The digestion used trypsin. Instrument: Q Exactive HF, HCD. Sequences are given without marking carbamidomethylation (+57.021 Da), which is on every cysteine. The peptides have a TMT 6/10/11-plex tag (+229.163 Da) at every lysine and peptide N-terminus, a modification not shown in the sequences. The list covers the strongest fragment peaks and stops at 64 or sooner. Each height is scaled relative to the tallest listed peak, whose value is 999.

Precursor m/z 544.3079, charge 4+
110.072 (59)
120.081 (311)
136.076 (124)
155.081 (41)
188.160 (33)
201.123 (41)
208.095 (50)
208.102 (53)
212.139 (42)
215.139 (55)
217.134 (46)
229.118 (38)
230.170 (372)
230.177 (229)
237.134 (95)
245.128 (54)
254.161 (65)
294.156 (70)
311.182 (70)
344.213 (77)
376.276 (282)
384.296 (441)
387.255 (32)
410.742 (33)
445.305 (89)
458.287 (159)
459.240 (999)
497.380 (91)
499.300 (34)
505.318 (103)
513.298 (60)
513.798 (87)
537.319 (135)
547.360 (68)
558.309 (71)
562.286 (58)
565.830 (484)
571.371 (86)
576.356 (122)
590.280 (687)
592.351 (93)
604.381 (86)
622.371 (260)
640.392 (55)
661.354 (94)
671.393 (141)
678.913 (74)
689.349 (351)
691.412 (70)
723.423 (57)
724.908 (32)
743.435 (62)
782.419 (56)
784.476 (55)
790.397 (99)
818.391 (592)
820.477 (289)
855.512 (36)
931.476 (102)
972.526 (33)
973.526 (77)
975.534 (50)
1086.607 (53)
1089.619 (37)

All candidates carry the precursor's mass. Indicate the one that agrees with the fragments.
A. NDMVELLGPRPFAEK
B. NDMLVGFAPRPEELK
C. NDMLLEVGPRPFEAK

Answer A: NDMVELLGPRPFAEK.

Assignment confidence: firm
Peak annotations:
- b2, 459.240
- b3, 590.280
- b5, 818.391
- y8++, 565.830
- tag ion, 230.170
- b4, 689.349
- imm. F, 120.081
- y5, 820.477
- y1, 376.276
- y9++, 622.371
- y7++, 537.319
- y3, 576.356
- y2, 505.318
- b6, 931.476
- a5, 790.397
- a4, 661.354
- b1, 344.213
- y10++, 678.913
- internal GPR, 311.182
- internal PR, 254.161
- y11++, 743.435
- a3, 562.286
- y4, 723.423
- internal PF, 245.128
- internal PF-CO, 217.134
- internal VE-CO, 201.123
- internal GP, 155.081
- internal VE, 229.118
- y5++, 410.742